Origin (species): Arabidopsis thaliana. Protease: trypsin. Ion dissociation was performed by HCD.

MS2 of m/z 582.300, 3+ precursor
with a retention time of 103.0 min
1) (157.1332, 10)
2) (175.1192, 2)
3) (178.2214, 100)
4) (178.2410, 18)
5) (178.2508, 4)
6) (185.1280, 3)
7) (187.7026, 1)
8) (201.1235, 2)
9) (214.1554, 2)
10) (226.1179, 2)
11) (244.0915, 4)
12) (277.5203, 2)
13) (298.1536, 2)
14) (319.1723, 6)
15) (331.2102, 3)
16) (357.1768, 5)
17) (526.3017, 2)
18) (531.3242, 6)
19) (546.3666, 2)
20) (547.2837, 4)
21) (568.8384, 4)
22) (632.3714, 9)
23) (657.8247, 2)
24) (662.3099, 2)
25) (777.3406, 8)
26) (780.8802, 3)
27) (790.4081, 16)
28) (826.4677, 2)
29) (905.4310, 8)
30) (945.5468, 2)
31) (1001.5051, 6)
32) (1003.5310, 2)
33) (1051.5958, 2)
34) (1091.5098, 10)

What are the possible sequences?
AILDQIWKDDLDSGR, 0.99

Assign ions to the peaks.
175.1192 = y1 | 319.1723 = y3 | 547.2837 = y5 | 662.3099 = y6 | 777.3406 = y7 | 905.4310 = y8 | 1091.5098 = y9 | 780.8802 = y13 2+ | 185.1280 = b2 | 657.8247 = y11-H2O 2+ | 157.1332 = a2 | 357.1768 = LDQ internal
Likely also present: YRIELDPNLTSLVGR (3+), giving 331.2102 = y3 | 531.3242 = y5 | 632.3714 = y6 | 790.4081 = b6 | 1001.5051 = b8